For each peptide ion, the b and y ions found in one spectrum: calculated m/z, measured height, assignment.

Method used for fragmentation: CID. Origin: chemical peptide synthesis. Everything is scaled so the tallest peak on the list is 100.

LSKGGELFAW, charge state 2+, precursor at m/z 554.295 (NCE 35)
201.123	3	b2
205.097	42	y1
276.134	34	y2
329.218	4	b3
386.240	1	b4
416.732	2	b8^2
423.203	11	y3
443.261	3	b5
452.250	6	b9^2
454.237	1	y8^2
497.753	1	y9^2
536.287	12	y4
572.304	11	b6
665.329	1	y5
685.388	20	b7
722.351	1	y6
779.372	6	y7
832.456	44	b8
903.493	100	b9
907.467	11	y8
994.499	5	y9

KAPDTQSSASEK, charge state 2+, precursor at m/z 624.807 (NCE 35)
200.139	4	b2
276.155	20	y2
297.192	3	b3
321.166	11	b6^2
363.187	11	y3
412.219	17	b4
419.201	6	y8^2
434.225	6	y4
476.715	19	y9^2
487.233	3	b10^2
513.267	5	b5
521.257	16	y5
525.241	100	y10^2
560.759	60	y11^2
641.325	2	b6
736.347	3	y7
815.389	14	b8
837.395	47	y8
952.422	3	y9
973.458	12	b10
1049.475	91	y10
1102.501	3	b11
1120.512	34	y11

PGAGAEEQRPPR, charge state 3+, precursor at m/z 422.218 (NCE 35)
155.081	6	b2
175.119	1	y1
185.116	1	y3^2
226.119	3	b3
263.166	1	y4^2
272.172	1	y2
283.140	1	b4
327.196	31	y5^2
354.177	1	b5
369.224	4	y3
391.717	10	y6^2
448.715	1	b9^2
456.238	3	y7^2
483.220	2	b6
491.757	5	y8^2
497.241	1	b10^2
520.268	23	y9^2
525.326	1	y4
555.786	40	y10^2
584.297	100	y11^2
612.262	4	b7
653.384	1	y5
740.321	1	b8
782.427	1	y6
896.422	1	b9
911.469	1	y7
993.475	1	b10

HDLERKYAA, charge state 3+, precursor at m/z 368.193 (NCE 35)
161.092	9	y2
248.114	1	b4^2
253.093	38	b2
304.679	31	y5^2
324.155	19	y3
326.164	6	b5^2
390.212	20	b6^2
425.743	49	y7^2
452.250	4	y4
471.743	27	b7^2
483.256	74	y8^2
495.220	16	b4
507.262	100	b8^2
608.352	2	y5
651.321	1	b5
737.394	1	y6
779.416	1	b6

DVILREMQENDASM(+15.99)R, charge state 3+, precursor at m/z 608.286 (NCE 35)
175.119	3	y1
205.097	1	y3^2
215.103	12	b2
240.615	1	y4^2
298.129	2	y5^2
299.190	1	b5^2
322.154	4	y2
328.187	8	b3
355.150	3	y6^2
409.186	14	y3
419.672	3	y7^2
429.231	2	b7^2
441.271	5	b4
480.223	20	y4
483.701	6	y8^2
493.260	14	b8^2
549.221	8	y9^2
557.782	16	b9^2
595.250	18	y5
597.372	31	b5
613.742	2	y10^2
614.803	6	b10^2
672.317	30	b11^2
691.793	21	y11^2
707.835	15	b12^2
709.293	17	y6
726.414	15	b6
748.335	42	y12^2
751.351	5	b13^2
804.877	100	y13^2
824.869	5	b14^2
838.336	10	y7
854.411	1	y14^2
857.455	9	b7
966.395	3	y8
985.514	6	b8
1097.435	1	y9
1114.556	2	b9
1226.478	1	y10
1228.599	1	b10
1343.626	1	b11
1382.579	1	y11

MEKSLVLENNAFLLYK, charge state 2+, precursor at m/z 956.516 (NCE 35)
310.176	6	y2
389.185	3	b3
423.260	10	y3
476.217	5	b4
536.344	9	y4
556.293	1	y9^2
589.301	11	b5
615.313	1	b11^2
662.369	1	y11^2
683.413	10	y5
688.370	32	b6
745.390	1	b13^2
754.450	8	y6
762.427	1	y13^2
801.454	25	b7
801.932	25	b14^2
826.475	37	y14^2
868.493	10	y7
883.463	12	b15^2
890.996	5	y15^2
930.496	20	b8
982.536	32	y8
1044.539	5	b9
1111.578	54	y9
1158.582	4	b10
1224.662	100	y10
1229.620	9	b11
1323.731	48	y11
1376.688	8	b12
1436.815	19	y12
1489.772	16	b13
1523.847	29	y13
1602.856	21	b14
1651.942	1	y14
1765.919	6	b15
1780.984	1	y15

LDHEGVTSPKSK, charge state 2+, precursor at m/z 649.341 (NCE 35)
229.118	1	b2
234.145	4	y2
324.190	1	y6^2
326.158	1	b6^2
362.240	1	y3
366.177	9	b3
373.724	1	y7^2
376.682	1	b7^2
402.235	1	y8^2
420.198	1	b8^2
459.293	17	y4
466.756	1	y9^2
495.220	15	b4
532.772	1	b10^2
535.285	100	y10^2
546.325	10	y5
552.241	4	b5
576.288	9	b11^2
592.799	10	y11^2
651.310	1	b6
746.441	5	y7
752.357	7	b7
803.462	46	y8
839.389	10	b8
932.505	19	y9
936.442	1	b9
1064.537	7	b10
1069.564	2	y10
1151.569	2	b11
1184.591	1	y11

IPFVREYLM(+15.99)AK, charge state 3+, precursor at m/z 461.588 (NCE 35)
147.113	1	y1
183.096	2	y3^2
211.144	3	b2
218.150	1	y2
321.170	1	y5^2
358.213	1	b3
365.185	1	y3
453.248	1	b7^2
457.281	1	b4
478.269	1	y4
509.790	1	b8^2
513.276	3	y8^2
583.307	1	b9^2
586.810	38	y9^2
613.382	1	b5
618.826	1	b10^2
635.337	100	y10^2
641.333	1	y5
742.425	1	b6
770.375	1	y6
905.488	1	b7
926.476	1	y7
1025.545	1	y8

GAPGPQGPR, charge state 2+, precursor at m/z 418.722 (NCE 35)
129.066	1	b2
175.119	1	y1
226.119	1	b3
229.130	1	y4^2
272.172	1	y2
277.656	1	y5^2
283.140	1	b4
306.167	1	y6^2
329.193	1	y3
354.693	100	y7^2
380.193	1	b5
390.212	1	y8^2
457.252	1	y4
508.251	1	b6
554.305	2	y5
565.273	1	b7
611.326	1	y6
662.326	1	b8
708.379	2	y7